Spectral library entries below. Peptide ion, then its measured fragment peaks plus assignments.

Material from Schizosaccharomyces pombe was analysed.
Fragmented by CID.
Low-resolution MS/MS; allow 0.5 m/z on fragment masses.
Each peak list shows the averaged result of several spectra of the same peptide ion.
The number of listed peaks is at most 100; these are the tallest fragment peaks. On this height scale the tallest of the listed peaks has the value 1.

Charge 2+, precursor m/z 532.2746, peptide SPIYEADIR
[175.10,0.10] y(1)
[185.10,0.04] b(2)
[228.40,0.04]
[249.30,0.05]
[271.40,0.05]
[272.20,0.08]
[274.10,0.04]
[277.10,0.08]
[280.30,0.05]
[288.30,1.00] y(2)
[289.30,0.08]
[298.20,0.14] b(3)
[305.20,0.08]
[340.20,0.05]
[383.20,0.04]
[403.40,0.08]
[417.30,0.08]
[418.40,0.07]
[431.80,0.06]
[432.90,0.06]
[433.60,0.06]
[440.40,0.11] y(7)²⁺
[443.10,0.05]
[445.60,0.05]
[448.10,0.05]
[449.10,0.05]
[456.30,0.06] y(4)-H2O
[458.30,0.09]
[459.40,0.06]
[461.20,0.11] b(4)
[462.20,0.04] b(4) isotope
[469.70,0.10]
[470.60,0.05]
[471.20,0.04]
[473.40,0.04]
[474.30,0.23] y(4)
[475.40,0.06] y(4) isotope
[477.10,0.05]
[479.30,0.05]
[481.90,0.04]
[486.30,0.07]
[489.00,0.21] y(8)²⁺
[491.00,0.06]
[492.00,0.07]
[494.20,0.05]
[496.40,0.15]
[497.30,0.08]
[500.40,0.07]
[501.30,0.12]
[505.70,0.07]
[549.00,0.05]
[560.90,0.04]
[566.20,0.04]
[571.10,0.08]
[572.20,0.05]
[581.00,0.05]
[587.40,0.04]
[590.40,0.10] b(5)
[592.20,0.04]
[594.80,0.06]
[603.30,0.58] y(5)
[604.40,0.10] y(5) isotope
[608.40,0.04]
[615.20,0.04]
[616.20,0.04]
[625.40,0.06]
[637.80,0.04]
[640.30,0.06]
[643.10,0.06]
[648.70,0.08]
[651.10,0.05]
[655.10,0.06]
[661.50,0.07]
[662.20,0.05]
[664.50,0.04]
[666.40,0.08]
[671.60,0.04]
[672.40,0.04]
[677.30,0.04]
[682.50,0.04]
[684.10,0.04]
[687.70,0.06]
[689.40,0.06]
[703.60,0.05]
[704.70,0.09]
[714.90,0.07]
[753.60,0.06]
[755.80,0.07]
[758.40,0.08] b(7)-H2O
[759.40,0.04] b(7)-H2O isotope
[766.40,0.73] y(6)
[767.40,0.13] y(6) isotope
[773.30,0.07]
[774.30,0.04]
[775.40,0.06]
[776.30,0.66] b(7)
[777.30,0.21] b(7) isotope
[789.50,0.10]
[879.40,0.17] y(7)
[880.50,0.06] y(7) isotope
Chance of being right: 99%

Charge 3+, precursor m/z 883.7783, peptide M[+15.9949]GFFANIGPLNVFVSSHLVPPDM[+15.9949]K
[294.10,0.06] y(2)
[352.20,0.05] b(3)
[506.30,0.07] y(4)
[539.20,0.07]
[570.30,0.03] b(5)
[585.40,0.04]
[603.30,0.44] y(5)
[604.30,0.07] y(5) isotope
[605.40,0.03]
[621.50,0.04]
[649.30,0.03]
[667.10,0.07]
[669.40,0.03]
[684.20,0.03]
[716.40,0.05]
[778.30,0.04]
[780.30,0.17] b(7)-NH3
[781.40,0.05] b(7)-NH3 isotope
[792.20,0.03]
[794.00,0.04]
[795.30,0.05]
[797.40,0.11]
[798.30,0.05]
[838.80,0.04]
[847.30,0.05]
[848.90,0.07]
[850.80,0.04]
[851.60,0.05]
[854.50,0.05] b(8)
[856.90,0.03]
[858.80,0.04]
[862.60,0.12]
[865.70,0.06]
[866.40,0.10]
[867.80,0.05]
[875.40,0.03]
[898.70,0.06] y(16)²⁺
[899.60,0.04]
[925.40,0.03]
[927.00,1.00] y(17)²⁺
[928.00,0.19]
[942.40,0.04]
[945.50,0.03]
[960.90,0.08]
[964.80,0.08]
[967.10,0.03]
[972.30,0.08]
[974.30,0.03]
[975.60,0.04]
[983.60,0.18] y(18)²⁺
[984.70,0.04]
[990.50,0.07]
[991.70,0.05]
[1006.50,0.04]
[1007.30,0.03]
[1012.20,0.04]
[1015.00,0.05]
[1015.90,0.05]
[1019.30,0.06]
[1024.30,0.13] b(19)²⁺
[1025.50,0.04]
[1027.60,0.04]
[1029.70,0.04]
[1030.40,0.03]
[1040.80,0.39] y(19)²⁺
[1041.50,0.07]
[1043.70,0.03]
[1047.00,0.04]
[1056.90,0.03]
[1063.20,0.04]
[1067.60,0.06]
[1068.50,0.03]
[1075.90,0.13] y(20)²⁺
[1076.60,0.26]
[1082.30,0.04]
[1117.40,0.03]
[1128.00,0.04]
[1131.00,0.05]
[1141.70,0.03]
[1149.80,0.75] y(21)²⁺
[1150.70,0.14]
[1151.70,0.05]
[1170.10,0.03]
[1178.40,0.06]
[1179.10,0.07]
[1179.80,0.05]
[1193.50,0.04]
[1221.70,0.05]
[1223.90,0.04]
[1250.20,0.04]
[1250.80,0.12]
[1251.60,0.13] y(23)²⁺
[1252.60,0.03]
[1363.60,0.10]
[1477.80,0.05]
[1478.60,0.05]
[1559.70,0.05]
[1560.80,0.03]
[1695.60,0.04]
[1697.20,0.06]
Chance of being right: 99%

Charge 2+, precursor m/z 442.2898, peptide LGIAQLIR
[175.20,0.09] y(1)
[176.20,0.03]
[200.80,0.03]
[211.20,0.02]
[227.00,0.02]
[239.20,0.07]
[250.10,0.03]
[254.10,0.07]
[284.20,0.07] b(3)
[288.40,0.29] y(2)
[307.30,0.03]
[311.60,0.03]
[313.30,0.04]
[324.30,0.06]
[326.80,0.05]
[342.10,0.06]
[346.20,0.02]
[348.70,0.03]
[353.30,0.02]
[354.50,0.06]
[355.30,0.09] b(4)
[357.40,0.31] y(6)²⁺
[363.00,0.04]
[365.20,0.06]
[368.00,0.03]
[368.60,0.05]
[369.90,0.08]
[383.30,0.04]
[385.60,0.05]
[387.30,0.06]
[389.00,0.10]
[392.10,0.08]
[395.20,0.05]
[397.20,0.04]
[398.20,0.09]
[399.00,0.06]
[401.40,0.18] y(3)
[403.40,0.04]
[405.30,0.09]
[406.30,0.05]
[407.30,0.07]
[410.80,0.05]
[413.20,0.07]
[414.20,0.08]
[417.00,0.07]
[418.00,0.11]
[419.40,0.08]
[420.70,0.12]
[421.30,0.15]
[424.10,0.45]
[425.30,0.05]
[430.10,0.07]
[433.20,0.45] p-H2O²⁺
[433.90,0.18]
[435.70,0.32]
[467.30,0.03]
[468.40,0.03]
[483.30,0.06] b(5)
[513.70,0.15]
[527.50,0.11]
[529.40,0.48] y(4)
[530.30,0.07] y(4) isotope
[546.30,0.04]
[548.20,0.06]
[552.90,0.06]
[557.00,0.06]
[561.40,0.10]
[570.20,0.43]
[570.90,0.37]
[573.20,0.03]
[576.50,0.10]
[584.50,0.07]
[588.30,0.08]
[596.40,0.12] b(6)
[598.60,0.08]
[600.30,1.00] y(5)
[601.40,0.15] y(5) isotope
[602.70,0.09]
[619.00,0.06]
[627.50,0.06]
[635.10,0.05]
[653.50,0.04]
[658.10,0.06]
[673.30,0.04]
[674.70,0.02]
[685.10,0.08]
[692.40,0.06]
[709.40,0.07]
[713.50,0.24] y(6)
[714.30,0.03]
[770.60,0.20] y(7)
Chance of being right: 99%

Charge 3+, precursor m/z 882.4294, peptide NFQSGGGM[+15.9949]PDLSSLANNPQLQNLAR
[462.00,0.07]
[470.30,0.25] y(8)²⁺
[471.00,0.08]
[473.30,0.37] y(4)
[476.80,0.08]
[527.40,0.14] y(9)²⁺
[560.90,0.08]
[584.40,0.08]
[601.30,0.20] y(5)
[620.00,0.10] y(11)²⁺
[695.40,0.12] b(14)-H2O²⁺
[698.20,0.06]
[714.40,0.18] y(6)
[715.50,0.07] y(6) isotope
[722.30,0.18]
[731.40,0.13]
[739.90,0.10] b(15)²⁺
[746.70,0.09]
[759.20,0.10]
[761.30,0.07]
[763.50,0.08] y(14)²⁺
[777.20,0.13] b(8)-H2O
[778.50,0.16]
[786.90,0.07]
[789.00,0.08]
[790.10,0.14]
[795.40,0.40] b(8)
[796.30,0.15] b(8) isotope
[798.20,0.08]
[802.70,0.06]
[809.30,0.06]
[811.80,0.08]
[820.60,0.09]
[831.50,0.08]
[833.20,0.07]
[836.20,0.21]
[836.90,0.07]
[838.70,0.17]
[840.90,0.15]
[842.20,0.11]
[843.70,0.09]
[845.10,0.40] b(17)-H2O²⁺
[845.90,0.14]
[847.10,0.21]
[847.60,0.13]
[850.60,0.12]
[853.20,0.08]
[853.90,0.40] b(17)²⁺
[912.30,0.14]
[917.70,0.34]
[922.60,0.15]
[926.30,0.47] y(17)²⁺
[939.50,1.00] y(8)
[940.60,0.29] y(8) isotope
[947.20,0.07]
[987.90,0.06]
[991.50,0.06]
[1007.70,0.08]
[1014.50,0.17]
[1022.80,0.27]
[1037.60,0.08]
[1041.10,0.09]
[1044.50,0.07]
[1053.60,0.24] y(9)
[1056.80,0.11] y(20)²⁺
[1061.30,0.07]
[1076.20,0.26] y(21)-H2O²⁺
[1077.10,0.10]
[1085.10,0.11] y(21)²⁺
[1085.60,0.06]
[1087.60,0.13]
[1110.80,0.06]
[1116.50,0.06]
[1120.20,0.35]
[1120.60,0.22]
[1128.50,0.17] y(22)²⁺
[1129.20,0.09]
[1135.50,0.11]
[1144.50,0.13] b(22)²⁺
[1150.80,0.10]
[1167.60,0.22] y(10)
[1168.90,0.11]
[1175.60,0.07]
[1184.30,0.12]
[1192.80,0.19] y(23)²⁺
[1200.70,0.58] b(23)²⁺
[1201.30,0.10]
[1207.40,0.12] b(12)
[1208.70,0.07]
[1210.60,0.08]
[1213.30,0.07]
[1227.80,0.19]
[1236.20,0.33] b(24)²⁺
[1238.80,0.13]
[1276.20,0.10]
[1378.80,0.07]
[1407.70,0.12] b(14)
[1478.50,0.11] b(15)
[1689.40,0.10]
[1706.60,0.24] b(17)
Chance of being right: 99%

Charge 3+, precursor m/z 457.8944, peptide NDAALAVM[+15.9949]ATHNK
[167.10,0.01]
[184.10,0.02]
[185.10,0.01]
[202.30,0.03]
[212.20,0.04]
[213.10,0.02]
[230.20,0.10] b(2)
[231.20,0.01]
[239.20,0.01]
[256.30,0.02]
[261.20,0.02] y(2)
[267.20,0.03]
[284.30,0.03]
[301.20,0.07] b(3)
[326.10,0.02]
[327.30,0.02]
[337.20,0.02]
[338.30,0.01]
[355.10,0.02]
[359.30,0.02] y(6)²⁺
[360.10,0.02]
[368.20,0.03]
[370.20,0.01]
[371.50,0.02]
[372.30,0.03] b(4)
[381.30,0.03]
[382.60,0.02]
[390.60,0.01]
[393.60,0.02]
[396.30,0.01]
[398.20,0.03] y(3)
[402.00,0.02]
[403.90,0.04]
[408.80,0.06] y(7)²⁺
[409.20,0.06]
[410.40,0.01]
[411.20,0.02]
[412.70,0.03]
[413.20,0.03]
[414.40,0.03]
[415.30,0.02]
[416.40,0.02]
[419.30,0.03]
[421.50,0.02]
[422.20,0.03]
[423.40,0.14]
[425.40,0.07]
[426.80,0.04]
[428.30,0.03]
[429.20,0.01]
[430.30,0.02]
[431.20,0.03]
[432.60,0.09]
[434.40,0.06]
[439.30,0.16]
[440.30,0.19]
[444.40,0.06] y(8)²⁺
[446.70,0.54]
[450.20,0.03]
[468.80,0.02]
[483.40,0.02]
[490.50,0.02]
[499.20,0.02]
[500.90,0.32] y(9)²⁺
[501.80,0.02]
[503.50,0.02]
[523.40,0.01]
[527.30,0.02]
[531.20,0.01]
[536.40,0.45] y(10)²⁺
[537.40,0.06]
[538.40,0.02]
[539.50,0.03]
[547.60,0.02]
[553.60,0.01]
[556.10,0.03]
[561.50,0.02]
[563.00,0.02]
[567.00,0.03]
[570.30,0.04] y(5)
[572.00,1.00] y(11)²⁺
[572.80,0.05]
[597.60,0.02]
[602.40,0.05]
[607.70,0.01]
[620.40,0.02]
[622.40,0.02]
[625.70,0.04]
[629.60,0.21] y(12)²⁺
[630.30,0.05]
[634.30,0.18]
[635.00,0.04]
[640.40,0.06]
[647.50,0.02]
[648.50,0.03]
[651.00,0.01]
[669.30,0.02]
[669.90,0.01]
[678.10,0.04]
[882.70,0.02]
Chance of being right: 99%

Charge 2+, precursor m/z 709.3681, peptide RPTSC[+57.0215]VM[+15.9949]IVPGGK
[230.30,0.02]
[261.10,0.02]
[340.10,0.05] y(4)-H2O
[358.30,0.36] y(4)
[359.20,0.04]
[424.90,0.02]
[439.10,0.01]
[442.30,0.03] b(4)
[449.30,0.02]
[457.30,0.03] y(5)
[481.50,0.02]
[517.20,0.01]
[530.90,0.02]
[541.30,0.02]
[631.90,0.01]
[655.60,0.01]
[656.40,0.02]
[663.60,0.01]
[667.70,0.07]
[668.60,0.07]
[673.30,0.03] a(6)
[674.50,0.01]
[677.60,1.00]
[678.40,0.02]
[679.60,0.01]
[681.40,0.01]
[687.30,0.07]
[690.50,0.02]
[691.40,0.07]
[692.40,0.02]
[697.40,0.02]
[700.40,0.19]
[701.00,0.06]
[784.30,0.01]
[793.10,0.03]
[796.40,0.01]
[842.60,0.02]
[848.50,0.02] b(7)
[897.60,0.02]
[933.20,0.02]
[961.40,0.04] b(8)
[962.50,0.02] b(8) isotope
[968.50,0.03]
[969.40,0.01]
[996.50,0.22]
[997.50,0.08]
[999.30,0.02]
[1032.40,0.08]
[1033.50,0.03]
[1042.40,0.02] b(9)-H2O
[1043.60,0.02]
[1060.50,0.60] b(9)
[1061.60,0.22] b(9) isotope
[1214.60,0.01]
[1262.50,0.01]
[1271.70,0.02]
[1289.60,0.01]
Chance of being right: 99%